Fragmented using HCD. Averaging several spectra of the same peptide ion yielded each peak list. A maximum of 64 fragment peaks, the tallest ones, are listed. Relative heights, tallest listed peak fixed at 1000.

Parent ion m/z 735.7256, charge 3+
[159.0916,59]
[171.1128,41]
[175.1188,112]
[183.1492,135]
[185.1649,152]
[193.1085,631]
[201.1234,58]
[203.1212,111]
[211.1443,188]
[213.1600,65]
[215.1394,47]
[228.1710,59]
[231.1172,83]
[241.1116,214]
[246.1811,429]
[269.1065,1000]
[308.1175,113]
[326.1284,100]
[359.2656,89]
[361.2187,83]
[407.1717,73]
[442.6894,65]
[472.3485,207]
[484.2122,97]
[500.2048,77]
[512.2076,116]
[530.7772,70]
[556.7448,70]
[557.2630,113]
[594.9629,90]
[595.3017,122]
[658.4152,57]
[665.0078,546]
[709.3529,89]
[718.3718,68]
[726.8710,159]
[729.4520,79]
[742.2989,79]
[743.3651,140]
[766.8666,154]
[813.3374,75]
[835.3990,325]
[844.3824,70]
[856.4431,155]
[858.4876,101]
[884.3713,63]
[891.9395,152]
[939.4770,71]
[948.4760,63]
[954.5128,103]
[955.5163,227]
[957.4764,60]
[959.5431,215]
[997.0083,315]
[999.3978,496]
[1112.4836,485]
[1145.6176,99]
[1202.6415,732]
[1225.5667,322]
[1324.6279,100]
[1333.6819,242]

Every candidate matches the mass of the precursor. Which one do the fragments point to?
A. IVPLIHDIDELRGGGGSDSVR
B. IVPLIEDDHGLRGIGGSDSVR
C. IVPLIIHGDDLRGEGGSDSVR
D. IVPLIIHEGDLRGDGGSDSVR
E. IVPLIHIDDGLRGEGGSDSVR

A (IVPLIHDIDELRGGGGSDSVR). Matching the b and y ions to the spectrum gives 12 for A, 8 for B, 7 for C, 7 for D and 9 for E.

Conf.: 0.99
Peaks accounted for: 665.0078 -> y19 3+ | 835.3990 -> y16 2+ | 997.0083 -> y19 2+ | 766.8666 -> y15 2+ | 185.1649 -> a2 | 891.9395 -> y17 2+ | 595.3017 -> y12 2+ | 175.1188 -> y1 | 1145.6176 -> b10 | 709.3529 -> y14 2+ | 361.2187 -> y3 | 939.4770 -> y18-H2O 2+ | 530.7772 -> y11 2+ | 213.1600 -> b2 | 948.4760 -> y18 2+